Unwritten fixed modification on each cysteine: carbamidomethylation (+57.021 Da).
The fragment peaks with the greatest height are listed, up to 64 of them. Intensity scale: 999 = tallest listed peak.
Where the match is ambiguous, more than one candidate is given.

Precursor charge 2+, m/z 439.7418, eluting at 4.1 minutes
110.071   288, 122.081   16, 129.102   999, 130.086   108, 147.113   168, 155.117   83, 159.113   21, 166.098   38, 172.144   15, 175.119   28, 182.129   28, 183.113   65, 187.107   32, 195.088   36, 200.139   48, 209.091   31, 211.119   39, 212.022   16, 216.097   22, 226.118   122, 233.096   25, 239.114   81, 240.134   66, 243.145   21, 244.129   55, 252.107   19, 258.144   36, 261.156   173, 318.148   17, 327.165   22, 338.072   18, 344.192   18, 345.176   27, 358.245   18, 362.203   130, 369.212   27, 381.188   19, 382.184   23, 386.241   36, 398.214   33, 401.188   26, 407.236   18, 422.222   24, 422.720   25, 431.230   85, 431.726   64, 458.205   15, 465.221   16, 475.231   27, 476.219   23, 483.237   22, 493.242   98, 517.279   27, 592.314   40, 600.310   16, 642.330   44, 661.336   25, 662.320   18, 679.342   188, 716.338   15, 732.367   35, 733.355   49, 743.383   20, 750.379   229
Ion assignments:
mz,ion
147.113,y1
261.156,y2
362.203,y3
493.242,y4
592.314,y5
679.342,y6
750.379,y7
200.139,b2
386.241,b4
517.279,b5
732.367,b7
129.102,y1-H2O
130.086,y1-NH3
243.145,y2-H2O
244.129,y2-NH3
344.192,y3-H2O
345.176,y3-NH3
475.231,y4-H2O
476.219,y4-NH3
661.336,y6-H2O
662.320,y6-NH3
733.355,y7-NH3
182.129,b2-H2O
183.113,b2-NH3
369.212,b4-NH3
600.310,b6-H2O
172.144,a2
358.245,a4
431.230,precursor-NH3²⁺
159.113,int SV-CO
187.107,int SV
216.097,int TN
233.096,int MT
240.134,int ASV-H2O
258.144,int ASV
318.148,int SVM
What it could be:
* KASVMTNK (prob. 0.99)
Mods: none | Share of listed intensity explained: 72% | Cleavages seen: 7 of 7 | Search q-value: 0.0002 | Residues whose order the peaks leave open: none

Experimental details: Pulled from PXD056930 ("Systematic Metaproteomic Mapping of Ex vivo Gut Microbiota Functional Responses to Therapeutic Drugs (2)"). Sample details: organism: human gut metagenome; material: feces (ex vivo cultured gut microbiota). The protease here was trypsin. The peptide ions were fragmented by HCD; the mass spectrometer was Orbitrap Exploris 480.